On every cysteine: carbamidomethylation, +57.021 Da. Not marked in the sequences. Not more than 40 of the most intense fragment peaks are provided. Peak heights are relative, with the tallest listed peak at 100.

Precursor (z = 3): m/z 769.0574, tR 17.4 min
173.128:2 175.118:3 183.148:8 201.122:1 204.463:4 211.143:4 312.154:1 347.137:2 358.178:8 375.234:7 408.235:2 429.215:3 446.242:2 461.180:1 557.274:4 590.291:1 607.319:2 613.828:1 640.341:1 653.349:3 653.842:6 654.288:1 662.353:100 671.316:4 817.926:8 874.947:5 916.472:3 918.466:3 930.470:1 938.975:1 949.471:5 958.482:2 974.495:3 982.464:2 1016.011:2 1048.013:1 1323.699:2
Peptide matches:
  PIM(+15.99)AQNPVDPPGRPEVTDVTR (near certain)
Mods: oxidation on M3
Elemental formula: C98H161N29O33S
Neutral mass: 2304.150 Da
Order not fixed by the main ion series: P1-I2, P7-D9, P11-R13, P14-D18, V19-T20
Marked peaks: internal VT-CO (173.128) | y1 (175.118) | a2 (183.148) | internal VT (201.122) | b2 (211.143) | internal PVD (312.154) | internal M(+15.99)AQ (347.137) | b3 (358.178) | y3 (375.234) | internal PPGR (408.235) | b4 (429.215) | internal M(+15.99)AQN (461.180) | b5 (557.274) | b6-CH4SO (607.319) | y11++ (613.828) | y12-H2O++ (653.349) | y12-NH3++ (653.842) | b6-NH3 (654.288) | y12++ (662.353) | b6 (671.316) | y15++ (817.926) | y16++ (874.947) | y8 (916.472) | b9-CH4SO (918.466) | y17-NH3++ (930.470) | y17++ (938.975) | y18++ (974.495) | b9 (982.464) | y19-CH4SO++ (1016.011) | y19++ (1048.013) | y12 (1323.699)

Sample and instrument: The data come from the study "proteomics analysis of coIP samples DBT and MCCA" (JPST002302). Sample source (organism): Mus musculus. Conditions of this sample: genotype: wild type; treatment: anti-MCCA antibody pull-down. Digested with trypsin. Note that the data were acquired on Q Exactive with HCD fragmentation.